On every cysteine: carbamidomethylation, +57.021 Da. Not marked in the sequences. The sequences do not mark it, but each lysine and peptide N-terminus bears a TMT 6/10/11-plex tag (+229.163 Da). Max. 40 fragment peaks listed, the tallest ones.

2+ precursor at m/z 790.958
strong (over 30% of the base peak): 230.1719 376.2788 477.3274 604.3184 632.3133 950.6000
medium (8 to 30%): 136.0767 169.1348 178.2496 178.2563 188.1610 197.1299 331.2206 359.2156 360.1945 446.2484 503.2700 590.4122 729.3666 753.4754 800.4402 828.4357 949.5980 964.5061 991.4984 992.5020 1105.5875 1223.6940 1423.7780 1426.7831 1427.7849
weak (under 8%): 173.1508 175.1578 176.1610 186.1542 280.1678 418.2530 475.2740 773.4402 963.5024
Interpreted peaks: {"376.2788": "y1+", "477.3274": "y2+", "590.4122": "y3+", "753.4754": "y4+", "949.5980": "y6+", "359.2156": "b1+", "446.2484": "b2+", "503.2700": "b3+", "632.3133": "b4+", "729.3666": "b5+", "828.4357": "b6+", "991.4984": "b7+", "331.2206": "a1+", "418.2530": "a2+", "475.2740": "a3+", "604.3184": "a4+", "800.4402": "a6+", "963.5024": "a7+", "169.1348": "internal PV-CO", "197.1299": "internal PV", "360.1945": "internal PVY", "136.0767": "Y immonium", "230.1719": "intact tag"}
Candidate: ESGEPVYLTK [0.99]
Modified residues: only the fixed ones
Calculated monoisotopic mass: 1579.8863 Da
Explained intensity: 72%
Organism: Desulfitobacterium hafniense
Precursor neutral mass: 1579.901 Da
Residues whose order the peaks leave open: none

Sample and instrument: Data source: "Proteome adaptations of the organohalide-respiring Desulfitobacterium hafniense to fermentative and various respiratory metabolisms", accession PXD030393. The sample under study is from Desulfitobacterium hafniense DCB-2. Recorded for this sample: strain: DCB-2; material: cells; extract: OFF-Gel peptide fraction; fraction: 02. The peptides come from proteins digested with trypsin. Instrument: Orbitrap Fusion Lumos; fragmentation: HCD.